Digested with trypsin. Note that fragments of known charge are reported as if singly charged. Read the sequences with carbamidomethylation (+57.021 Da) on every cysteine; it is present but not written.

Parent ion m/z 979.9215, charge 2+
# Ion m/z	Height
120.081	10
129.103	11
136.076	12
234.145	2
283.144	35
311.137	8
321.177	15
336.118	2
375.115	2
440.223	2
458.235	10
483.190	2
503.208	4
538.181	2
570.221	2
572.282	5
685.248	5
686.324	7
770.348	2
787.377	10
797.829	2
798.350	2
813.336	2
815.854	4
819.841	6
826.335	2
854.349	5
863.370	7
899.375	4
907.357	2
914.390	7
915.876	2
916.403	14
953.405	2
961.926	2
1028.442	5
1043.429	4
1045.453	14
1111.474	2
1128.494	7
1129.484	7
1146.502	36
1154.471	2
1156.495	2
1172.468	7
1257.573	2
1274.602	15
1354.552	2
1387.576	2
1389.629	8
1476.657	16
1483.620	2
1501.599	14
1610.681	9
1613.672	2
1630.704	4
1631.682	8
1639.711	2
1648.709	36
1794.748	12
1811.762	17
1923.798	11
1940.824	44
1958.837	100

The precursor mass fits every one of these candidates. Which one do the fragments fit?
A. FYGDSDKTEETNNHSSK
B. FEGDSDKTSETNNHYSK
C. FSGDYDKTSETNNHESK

Option A: FYGDSDKTEETNNHSSK.

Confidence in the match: 99%
Annotation: 120.081 [immonium F], 129.103 [y1-H2O+], 136.076 [immonium Y], 234.145 [y2+], 283.144 [a2+], 311.137 [b2+], 321.177 [y3+], 336.118 [int YGD], 375.115 [int GDSD], 440.223 [y4-H2O+], 458.235 [y4+], 483.190 [b4+], 570.221 [b5+], 572.282 [y5+], 685.248 [b6+], 686.324 [y6+], 770.348 [y7-NH3+], 787.377 [y7+], 813.336 [b7+], 815.854 [y15-H2O++], 819.841 [b14++], 854.349 [b15-H2O++], 863.370 [b15++], 899.375 [y8-NH3+], 914.390 [b8+], 916.403 [y8+], 1028.442 [y9-NH3+], 1043.429 [b9+], 1045.453 [y9+], 1128.494 [y10-H2O+], 1129.484 [y10-NH3+], 1146.502 [y10+], 1154.471 [b10-H2O+], 1172.468 [b10+], 1257.573 [y11-NH3+], 1274.602 [y11+], 1387.576 [b12+], 1389.629 [y12+], 1476.657 [y13+], 1483.620 [b13-H2O+], 1501.599 [b13+], 1630.704 [y15-H2O+], 1631.682 [y15-NH3+], 1648.709 [y15+], 1794.748 [b16-H2O+], 1811.762 [y16+], 1958.837 [prec+]